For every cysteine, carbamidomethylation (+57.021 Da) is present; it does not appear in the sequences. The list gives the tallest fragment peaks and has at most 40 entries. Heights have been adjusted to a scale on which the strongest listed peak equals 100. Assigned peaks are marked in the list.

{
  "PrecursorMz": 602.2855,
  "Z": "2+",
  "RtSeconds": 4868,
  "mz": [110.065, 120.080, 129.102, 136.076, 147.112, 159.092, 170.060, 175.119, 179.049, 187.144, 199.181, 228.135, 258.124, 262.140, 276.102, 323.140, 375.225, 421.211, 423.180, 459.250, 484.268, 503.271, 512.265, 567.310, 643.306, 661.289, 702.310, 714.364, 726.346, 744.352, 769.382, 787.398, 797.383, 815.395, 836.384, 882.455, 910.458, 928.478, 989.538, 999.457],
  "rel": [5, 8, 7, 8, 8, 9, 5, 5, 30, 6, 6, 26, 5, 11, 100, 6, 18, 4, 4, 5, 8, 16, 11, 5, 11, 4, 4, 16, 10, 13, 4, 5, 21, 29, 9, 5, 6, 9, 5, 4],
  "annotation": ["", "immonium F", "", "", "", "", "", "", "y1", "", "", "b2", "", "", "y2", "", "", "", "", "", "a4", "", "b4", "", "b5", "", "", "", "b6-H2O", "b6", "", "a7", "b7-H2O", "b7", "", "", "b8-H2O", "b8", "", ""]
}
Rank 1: LNFHMTALPC
Match probability: 0.99
Molecular formula: C53H82N14O14S2
Calculated monoisotopic mass: 1202.5576 Da
Mass error: -1.0 ppm
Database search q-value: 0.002
Observed mass: 1202.556 Da

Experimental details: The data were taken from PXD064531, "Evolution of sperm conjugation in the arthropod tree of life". Experimental condition: organism: Cuerna striata; material: spermatostyles (pooled from several males); extract: SDS-PAGE gel slice, in-gel tryptic digest; fraction: gel slice 2. The proteins had been digested by trypsin. The data come from Orbitrap Fusion Lumos.